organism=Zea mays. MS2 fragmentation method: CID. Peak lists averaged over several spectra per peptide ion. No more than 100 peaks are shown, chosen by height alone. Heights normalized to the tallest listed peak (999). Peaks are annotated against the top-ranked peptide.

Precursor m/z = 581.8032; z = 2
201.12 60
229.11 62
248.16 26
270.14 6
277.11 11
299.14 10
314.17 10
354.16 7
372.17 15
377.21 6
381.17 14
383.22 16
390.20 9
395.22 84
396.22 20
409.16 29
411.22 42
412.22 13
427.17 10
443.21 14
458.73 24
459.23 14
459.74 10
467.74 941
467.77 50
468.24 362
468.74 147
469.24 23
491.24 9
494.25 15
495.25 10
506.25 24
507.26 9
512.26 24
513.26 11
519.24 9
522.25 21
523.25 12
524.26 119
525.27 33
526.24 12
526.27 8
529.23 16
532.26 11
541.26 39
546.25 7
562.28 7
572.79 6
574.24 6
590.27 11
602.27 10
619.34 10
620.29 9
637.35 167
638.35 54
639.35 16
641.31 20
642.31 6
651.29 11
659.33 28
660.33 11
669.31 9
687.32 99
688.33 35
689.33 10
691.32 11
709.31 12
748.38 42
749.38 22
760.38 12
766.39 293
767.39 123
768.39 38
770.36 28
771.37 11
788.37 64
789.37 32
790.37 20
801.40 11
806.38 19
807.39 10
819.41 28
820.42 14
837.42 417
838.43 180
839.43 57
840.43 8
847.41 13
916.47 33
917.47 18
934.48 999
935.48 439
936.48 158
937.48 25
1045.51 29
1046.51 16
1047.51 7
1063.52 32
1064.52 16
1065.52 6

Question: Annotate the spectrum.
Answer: {"201.12": "a2", "229.11": "b2", "248.16": "y2", "277.11": "int EF", "314.17": "int AEL", "354.16": "int ELE-H2O", "372.17": "int ELE", "377.21": "y3-H2O", "390.20": "int LEF", "395.22": "y3", "396.22": "y3 isotope", "411.22": "int PAEL", "412.22": "int PAEL isotope", "427.17": "int EPAE", "443.21": "int AELE", "458.73": "y8-H2O++", "459.23": "y8-H2O++ isotope", "459.74": "y8-H2O++ 2nd isotope", "467.74": "y8++", "468.24": "y8++ isotope", "468.74": "y8++ 2nd isotope", "469.24": "y8++ 3rd isotope", "491.24": "int LEFT", "506.25": "y4-H2O", "507.26": "y4-H2O isotope", "519.24": "int ELEF", "524.26": "y4", "525.27": "y4 isotope", "526.24": "b5", "526.27": "y4 2nd isotope", "532.26": "y9++", "572.79": "precursor-H2O++", "619.34": "y5-H2O", "637.35": "y5", "638.35": "y5 isotope", "639.35": "y5 2nd isotope", "687.32": "int PAELEF", "688.33": "int PAELEF isotope", "689.33": "int PAELEF 2nd isotope", "748.38": "y6-H2O", "749.38": "y6-H2O isotope", "766.39": "y6", "767.39": "y6 isotope", "768.39": "y6 2nd isotope", "819.41": "y7-H2O", "820.42": "y7-H2O isotope", "837.42": "y7", "838.43": "y7 isotope", "839.43": "y7 2nd isotope", "840.43": "y7 3rd isotope", "916.47": "y8-H2O", "917.47": "y8-H2O isotope", "934.48": "y8", "935.48": "y8 isotope", "936.48": "y8 2nd isotope", "937.48": "y8 3rd isotope", "1045.51": "y9-H2O", "1046.51": "y9-H2O isotope", "1047.51": "y9-H2O 2nd isotope", "1063.52": "y9", "1064.52": "y9 isotope", "1065.52": "y9 2nd isotope"}

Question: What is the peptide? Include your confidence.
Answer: VEPAELEFTK - firm

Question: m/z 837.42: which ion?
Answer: The peak at m/z 837.42 comes from y7, that is, the last 7 residues (AELEFTK), charge 1+.